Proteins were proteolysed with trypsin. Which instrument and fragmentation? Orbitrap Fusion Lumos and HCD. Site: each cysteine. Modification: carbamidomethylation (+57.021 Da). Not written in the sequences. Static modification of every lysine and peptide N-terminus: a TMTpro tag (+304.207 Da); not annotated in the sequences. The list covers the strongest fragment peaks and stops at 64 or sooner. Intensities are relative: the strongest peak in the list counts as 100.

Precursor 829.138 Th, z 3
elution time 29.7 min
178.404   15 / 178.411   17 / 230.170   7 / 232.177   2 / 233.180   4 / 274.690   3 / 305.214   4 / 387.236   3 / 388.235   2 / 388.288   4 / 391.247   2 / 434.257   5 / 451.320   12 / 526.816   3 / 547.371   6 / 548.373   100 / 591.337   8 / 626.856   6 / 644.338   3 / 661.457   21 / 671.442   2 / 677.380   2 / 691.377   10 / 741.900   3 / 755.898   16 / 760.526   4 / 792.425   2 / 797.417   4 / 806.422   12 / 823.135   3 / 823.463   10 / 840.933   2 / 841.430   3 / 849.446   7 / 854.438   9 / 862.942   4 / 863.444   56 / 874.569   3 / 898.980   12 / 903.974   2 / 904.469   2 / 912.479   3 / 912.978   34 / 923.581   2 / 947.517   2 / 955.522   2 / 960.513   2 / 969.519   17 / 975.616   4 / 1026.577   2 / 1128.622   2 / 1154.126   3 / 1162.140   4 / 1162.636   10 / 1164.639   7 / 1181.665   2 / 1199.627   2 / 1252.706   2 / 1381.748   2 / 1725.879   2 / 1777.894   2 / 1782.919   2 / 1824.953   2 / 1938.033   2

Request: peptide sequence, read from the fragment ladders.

The precursor ion (m/z 829.138, charge 3+) has a neutral mass of 2484.392 Da.

Reading the y ions from the C-terminus, with water plus a proton (19.018) as the start:
y1 451.320: +432.302 = K(+304.21)
y2 548.373: +97.053 = P
y3 661.457: +113.084 = L/I
y4 760.526: +99.069 = V
y5 874.569: +114.043 = N
y6 975.616: +101.047 = T
Delta mass, final y ion to intact peptide (MH+): 1509.78 = a stretch of undetermined residues

b series, N-terminal residue first, counted from a proton (1.007):
b1 434.257: +433.250 = E with the terminal +304.21
b3 923.581: +489.324 = a gap, perhaps G + K(+304.21)
b5 1181.665: +258.084 = perhaps E + E
b6 1252.706: +71.041 = A
b7 1381.748: +129.042 = E
b 1725.879: +344.131 = a stretch of undetermined residues
b 1824.953: +99.074 = V
b 1938.033: +113.080 = L/I
The gap from the last b ion to the whole peptide (MH+, less water) is 529.36, which corresponds to a gap, perhaps K(+304.21) + P

Given the precursor mass, the b ion at 1381.748 and the y ion at 975.616 break bonds that are 129.04 apart: E

So far the sequence reads E{489.324}{258.084}AEETNVLPK, with masses in place of the unread parts. L is written for L/I.

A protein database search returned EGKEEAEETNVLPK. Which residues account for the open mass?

489.324 Da is GK(+304.21), whose residues add up to 489.324.
258.084 Da is EE, whose residues add up to 258.085.
Peptide mass: 2484.389 Da (calculated).

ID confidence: very high, 99%
Peak assignments:
y2++	274.69
intact tag	305.21
b1	434.26
y1	451.32
b4++	526.82
y2	548.37
b5++	591.34
b6++	626.86
y3	661.46
b7++	691.38
b8++	755.90
y4	760.53
b9-H2O++	797.42
b9++	806.42
p-H2O+++	823.14
p-NH3+++	823.46
b10-H2O++	854.44
b10++	863.44
y5	874.57
b11-H2O++	903.97
b11-NH3++	904.47
b11++	912.98
b3	923.58
b12-H2O++	960.51
b12++	969.52
y6	975.62
y13++	1026.58
b5-NH3	1164.64
b5	1181.67
b6	1252.71
b7	1381.75
b10	1725.88
b11	1824.95
b12	1938.03